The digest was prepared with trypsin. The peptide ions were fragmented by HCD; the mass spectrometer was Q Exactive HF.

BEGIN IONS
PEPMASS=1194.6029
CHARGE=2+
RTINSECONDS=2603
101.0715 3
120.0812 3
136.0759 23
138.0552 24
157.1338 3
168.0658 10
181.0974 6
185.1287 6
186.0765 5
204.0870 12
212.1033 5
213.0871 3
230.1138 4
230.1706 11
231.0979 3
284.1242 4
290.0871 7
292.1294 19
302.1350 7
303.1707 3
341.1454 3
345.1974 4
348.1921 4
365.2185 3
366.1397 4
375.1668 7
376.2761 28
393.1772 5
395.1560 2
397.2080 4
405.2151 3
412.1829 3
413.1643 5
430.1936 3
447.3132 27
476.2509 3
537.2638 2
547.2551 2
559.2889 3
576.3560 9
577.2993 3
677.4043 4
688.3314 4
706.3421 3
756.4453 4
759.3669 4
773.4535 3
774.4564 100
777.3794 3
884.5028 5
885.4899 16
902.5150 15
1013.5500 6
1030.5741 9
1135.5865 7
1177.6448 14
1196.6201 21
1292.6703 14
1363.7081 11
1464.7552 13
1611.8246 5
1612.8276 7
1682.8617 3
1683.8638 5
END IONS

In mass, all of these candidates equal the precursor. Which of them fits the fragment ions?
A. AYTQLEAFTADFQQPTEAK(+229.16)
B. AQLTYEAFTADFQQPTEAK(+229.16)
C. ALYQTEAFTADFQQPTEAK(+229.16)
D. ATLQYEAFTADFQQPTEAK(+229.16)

Select C (ALYQTEAFTADFQQPTEAK(+229.16)). The counts of b and y ions that match are 16 for A, 16 for B, 19 for C and 16 for D.

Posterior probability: 99%
Matched peaks:
imm Q: 101.0715
imm F: 120.0812
imm Y: 136.0759
a2: 157.1338
b2: 185.1287
internal QT-H2O: 212.1033
internal TE-H2O: 213.0871
internal QT: 230.1138
tag ion: 230.1706
internal TE: 231.0979
internal TEA-H2O: 284.1242
internal YQ: 292.1294
internal TEA: 302.1350
b3: 348.1921
internal YQT-H2O: 375.1668
y1: 376.2761
internal YQT: 393.1772
internal LYQ: 405.2151
internal QTEA: 430.1936
y2: 447.3132
b4: 476.2509
b5-H2O: 559.2889
y3: 576.3560
b5: 577.2993
y4: 677.4043
b6-H2O: 688.3314
b6: 706.3421
y5-H2O: 756.4453
b7-H2O: 759.3669
y5: 774.4564
b7: 777.3794
y6-H2O: 884.5028
y6-NH3: 885.4899
y6: 902.5150
y7-NH3: 1013.5500
y7: 1030.5741
y8: 1177.6448
y9: 1292.6703
y10: 1363.7081
y11: 1464.7552
y12: 1611.8246
y12 13C: 1612.8276
y13: 1682.8617
y13 13C: 1683.8638